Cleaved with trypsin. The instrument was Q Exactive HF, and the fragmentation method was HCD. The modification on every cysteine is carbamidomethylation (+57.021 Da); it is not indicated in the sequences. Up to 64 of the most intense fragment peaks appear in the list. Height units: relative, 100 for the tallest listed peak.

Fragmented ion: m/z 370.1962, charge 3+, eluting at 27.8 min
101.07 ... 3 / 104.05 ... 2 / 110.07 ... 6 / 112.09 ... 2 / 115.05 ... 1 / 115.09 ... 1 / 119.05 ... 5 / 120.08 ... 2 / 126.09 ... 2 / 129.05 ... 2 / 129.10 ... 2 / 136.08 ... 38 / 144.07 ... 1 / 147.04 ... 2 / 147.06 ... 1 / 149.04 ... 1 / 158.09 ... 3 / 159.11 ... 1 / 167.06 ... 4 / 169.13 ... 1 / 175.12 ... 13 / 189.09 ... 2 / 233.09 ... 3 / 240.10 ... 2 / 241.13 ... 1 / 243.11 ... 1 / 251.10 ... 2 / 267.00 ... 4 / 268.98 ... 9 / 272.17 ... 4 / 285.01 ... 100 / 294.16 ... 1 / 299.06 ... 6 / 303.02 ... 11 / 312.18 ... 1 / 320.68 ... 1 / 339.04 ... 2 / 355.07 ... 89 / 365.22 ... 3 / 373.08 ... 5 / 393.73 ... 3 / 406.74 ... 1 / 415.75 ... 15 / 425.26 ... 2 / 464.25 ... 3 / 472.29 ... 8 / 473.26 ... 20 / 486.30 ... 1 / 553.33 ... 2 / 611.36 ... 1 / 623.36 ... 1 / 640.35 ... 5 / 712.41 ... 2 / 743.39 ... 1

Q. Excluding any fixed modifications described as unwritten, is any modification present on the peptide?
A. Negative.

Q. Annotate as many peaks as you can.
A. imm. R-NH3 at 112.09 | imm. Y at 136.08 | y1-NH3 at 158.09 | y1 at 175.12 | a2 at 251.10 | y6(2+) at 365.22 | y7-H2O(2+) at 406.74 | y7(2+) at 415.75 | y8-H2O(2+) at 464.25 | y4 at 472.29 | y8(2+) at 473.26 | y5-NH3 at 611.36 | y6-NH3 at 712.41

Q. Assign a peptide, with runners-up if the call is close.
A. YDTTRPSLR (secure)